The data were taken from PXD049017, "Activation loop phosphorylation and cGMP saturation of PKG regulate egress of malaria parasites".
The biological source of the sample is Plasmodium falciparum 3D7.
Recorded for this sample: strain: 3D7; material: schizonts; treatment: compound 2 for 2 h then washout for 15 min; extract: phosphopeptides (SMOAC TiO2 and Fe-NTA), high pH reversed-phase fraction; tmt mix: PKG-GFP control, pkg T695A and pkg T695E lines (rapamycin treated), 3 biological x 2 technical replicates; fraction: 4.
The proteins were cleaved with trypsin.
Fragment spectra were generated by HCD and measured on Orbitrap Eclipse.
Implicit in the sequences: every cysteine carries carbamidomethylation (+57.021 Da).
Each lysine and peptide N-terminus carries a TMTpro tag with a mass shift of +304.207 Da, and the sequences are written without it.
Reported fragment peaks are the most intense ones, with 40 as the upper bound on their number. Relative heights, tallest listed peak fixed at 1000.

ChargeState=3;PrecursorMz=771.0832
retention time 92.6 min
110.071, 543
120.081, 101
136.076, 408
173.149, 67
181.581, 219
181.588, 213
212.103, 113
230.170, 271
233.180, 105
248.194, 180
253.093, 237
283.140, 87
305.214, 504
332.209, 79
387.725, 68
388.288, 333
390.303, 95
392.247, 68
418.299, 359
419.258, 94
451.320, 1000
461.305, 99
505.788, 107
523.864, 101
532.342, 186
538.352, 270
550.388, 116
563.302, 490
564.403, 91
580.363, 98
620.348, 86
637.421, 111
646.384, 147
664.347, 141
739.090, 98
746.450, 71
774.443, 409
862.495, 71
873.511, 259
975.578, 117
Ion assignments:
ion	m/z
y1	451.32
y2	550.39
b1	418.30
b2	532.34
b3	646.38
b4	774.44
b5	873.51
b6++	505.79
b7++	563.30
y5-H3PO4	862.50
y6-H3PO4	975.58
a1	390.30
a4	746.45
internal HD	253.09
immonium H	110.07
intact tag	305.21
Candidate sequences:
* INNQVHDILS[+79.9663]ENVK (firm)
Precursor mass error: +2.1 ppm
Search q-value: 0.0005
Protein: Serine esterase, putative (PF3D7_1116100, C6S3F2)
Residues: 383-396
Organism: Plasmodium falciparum
Neutral mass: 2310.228 Da
Stretches of unproven order: I8-N12